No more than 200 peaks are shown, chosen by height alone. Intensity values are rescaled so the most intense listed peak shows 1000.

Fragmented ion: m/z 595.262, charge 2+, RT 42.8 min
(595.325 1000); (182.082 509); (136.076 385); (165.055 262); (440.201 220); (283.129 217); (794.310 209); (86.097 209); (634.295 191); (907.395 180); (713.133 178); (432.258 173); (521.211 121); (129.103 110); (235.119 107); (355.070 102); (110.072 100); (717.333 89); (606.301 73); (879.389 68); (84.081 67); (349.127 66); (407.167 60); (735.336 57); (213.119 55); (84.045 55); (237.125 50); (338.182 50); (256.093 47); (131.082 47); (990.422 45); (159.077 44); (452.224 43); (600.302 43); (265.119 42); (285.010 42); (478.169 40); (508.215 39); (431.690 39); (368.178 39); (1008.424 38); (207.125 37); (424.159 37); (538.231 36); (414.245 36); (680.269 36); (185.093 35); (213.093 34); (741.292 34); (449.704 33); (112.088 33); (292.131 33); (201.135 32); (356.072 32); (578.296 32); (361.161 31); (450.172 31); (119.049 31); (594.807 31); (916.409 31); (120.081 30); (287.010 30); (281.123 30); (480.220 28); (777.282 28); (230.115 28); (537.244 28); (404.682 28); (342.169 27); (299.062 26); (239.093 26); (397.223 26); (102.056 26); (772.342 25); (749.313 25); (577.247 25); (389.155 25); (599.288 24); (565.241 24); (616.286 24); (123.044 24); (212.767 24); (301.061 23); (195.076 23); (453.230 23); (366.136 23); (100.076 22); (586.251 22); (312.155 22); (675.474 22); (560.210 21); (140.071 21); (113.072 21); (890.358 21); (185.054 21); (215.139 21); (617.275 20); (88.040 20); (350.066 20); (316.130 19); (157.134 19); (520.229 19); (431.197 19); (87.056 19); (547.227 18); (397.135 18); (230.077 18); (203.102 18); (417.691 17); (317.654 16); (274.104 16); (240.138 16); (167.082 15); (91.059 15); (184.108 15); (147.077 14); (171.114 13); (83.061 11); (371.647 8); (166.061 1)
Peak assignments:
  86.10 imm L/I
  87.06 imm N
  88.04 imm D
  110.07 imm H
  131.08 a2
  136.08 imm Y
  159.08 b2
  182.08 y1
  256.09 b3-H2O
  265.12 y2-H2O
  274.10 b3
  283.13 y2
  407.17 internal DPHG
  424.16 internal HGDN
  449.70 y8-H2O++
  480.22 a5
  508.22 b5
  521.21 internal PHGDN
  537.24 a6
  547.23 b6-H2O
  565.24 b6
  586.25 prec-H2O++
  634.30 internal PHGDNL
  680.27 b7
  777.28 b8-NH3
  794.31 b8
  890.36 b9-NH3
  907.40 b9
  916.41 y8
  990.42 b10-H2O
  1008.42 b10
Best candidate: ASDPHGDNLTY
Conf.: 0.99
Could also be: none in contention
Modifications: none
Theoretical neutral mass: 1188.5047 Da
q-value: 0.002
From protein: Neogenin (NEO1, Q92859)
Residues: 463-473
Neutral mass: 1188.509 Da
Stretches of unproven order: A1-S2, P4-H5

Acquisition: organism=Homo sapiens. The analysis was done without digesting the sample with a protease. The instrument used was orbitrap.